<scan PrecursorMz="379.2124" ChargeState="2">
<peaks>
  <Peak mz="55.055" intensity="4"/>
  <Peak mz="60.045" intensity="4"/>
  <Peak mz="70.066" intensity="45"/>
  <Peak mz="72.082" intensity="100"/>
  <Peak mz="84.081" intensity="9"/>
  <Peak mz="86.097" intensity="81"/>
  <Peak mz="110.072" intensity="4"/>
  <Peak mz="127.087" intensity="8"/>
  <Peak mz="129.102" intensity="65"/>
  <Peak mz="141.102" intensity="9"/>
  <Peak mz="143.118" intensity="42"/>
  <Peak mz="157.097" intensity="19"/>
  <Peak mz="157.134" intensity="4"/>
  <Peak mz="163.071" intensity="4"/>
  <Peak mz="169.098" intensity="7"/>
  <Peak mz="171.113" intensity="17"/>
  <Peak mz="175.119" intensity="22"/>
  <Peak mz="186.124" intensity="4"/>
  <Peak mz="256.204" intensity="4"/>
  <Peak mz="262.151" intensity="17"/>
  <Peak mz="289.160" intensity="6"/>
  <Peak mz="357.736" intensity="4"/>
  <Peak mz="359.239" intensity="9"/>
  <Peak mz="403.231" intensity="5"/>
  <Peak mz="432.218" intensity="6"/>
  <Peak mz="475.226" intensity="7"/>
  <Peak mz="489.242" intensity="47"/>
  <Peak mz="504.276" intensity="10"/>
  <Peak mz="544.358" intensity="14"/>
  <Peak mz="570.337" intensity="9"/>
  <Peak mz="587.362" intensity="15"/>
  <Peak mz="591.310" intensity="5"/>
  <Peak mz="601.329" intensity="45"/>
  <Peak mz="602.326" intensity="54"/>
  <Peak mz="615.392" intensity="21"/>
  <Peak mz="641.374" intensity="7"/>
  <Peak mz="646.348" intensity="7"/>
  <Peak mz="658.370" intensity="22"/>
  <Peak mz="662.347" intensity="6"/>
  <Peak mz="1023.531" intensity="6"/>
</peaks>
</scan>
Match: VGPTEVR (high, 90%)
PTMs: none
Molecular formula: C32H56N10O11
Monoisotopic mass: 756.4130 Da
Intensity explained: 40%
Bonds covered: 4 of 6
Residues whose order the peaks leave open: V1-G2, E5-V6
Peak assignments:
| m/z | ion |
|---|---|
| 175.119 | y1 |
| 403.231 | y3 |
| 504.276 | y4 |
| 601.329 | y5 |
| 157.097 | b2 |
| 129.102 | a2 |
| 70.066 | immonium P |
| 72.082 | immonium V |

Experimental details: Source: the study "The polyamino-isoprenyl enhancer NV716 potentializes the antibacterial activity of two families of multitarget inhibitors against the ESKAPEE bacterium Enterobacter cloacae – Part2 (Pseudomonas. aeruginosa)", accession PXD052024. The biological source of the sample is Pseudomonas aeruginosa BWHPSA046. Conditions of this sample: strain: PAO1; material: total cell lysate; extract: streptavidin enrichment of desthiobiotin-clicked proteins. Peptides were generated by digestion with trypsin. The peptides were measured on Q Exactive Plus. Charge deconvolution was applied to those fragments whose charge was readable.